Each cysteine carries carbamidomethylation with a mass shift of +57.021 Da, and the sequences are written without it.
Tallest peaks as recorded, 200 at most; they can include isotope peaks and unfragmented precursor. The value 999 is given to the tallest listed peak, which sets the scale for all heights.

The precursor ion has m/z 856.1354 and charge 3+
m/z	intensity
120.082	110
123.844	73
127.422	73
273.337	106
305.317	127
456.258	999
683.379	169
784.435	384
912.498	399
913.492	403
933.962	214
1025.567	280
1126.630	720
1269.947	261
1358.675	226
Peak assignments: y(4) = 456.258 | y(6) = 683.379 | y(7) = 784.435 | y(8) = 912.498 | y(9) = 1025.567 | y(10) = 1126.630 | b(8)-H2O = 913.492 | imm(F) = 120.082
Plausible peptides: {"FVELNNITEPLAVTIQTNLPPSR": 0.90}
Mods: none; Chemical formula: C115H188N30O36

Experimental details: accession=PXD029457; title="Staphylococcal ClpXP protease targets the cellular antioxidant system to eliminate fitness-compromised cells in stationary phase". This one is from Staphylococcus aureus. The study asks how Staphylococcus aureus maintains population fitness in stationary phase after growth with excess glucose, proposing that acetate-induced protein damage triggers ClpXP-dependent cell death by degrading antioxidant capacity. Proteomes of a clpP mutant and wild type were compared in stationary phase, with three biological replicates per group. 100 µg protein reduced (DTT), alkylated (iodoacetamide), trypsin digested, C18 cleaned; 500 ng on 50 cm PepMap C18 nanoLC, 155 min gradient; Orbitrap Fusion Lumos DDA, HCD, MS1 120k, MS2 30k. The proteins were cleaved with trypsin. Tandem mass spectra were obtained on Orbitrap Fusion Lumos.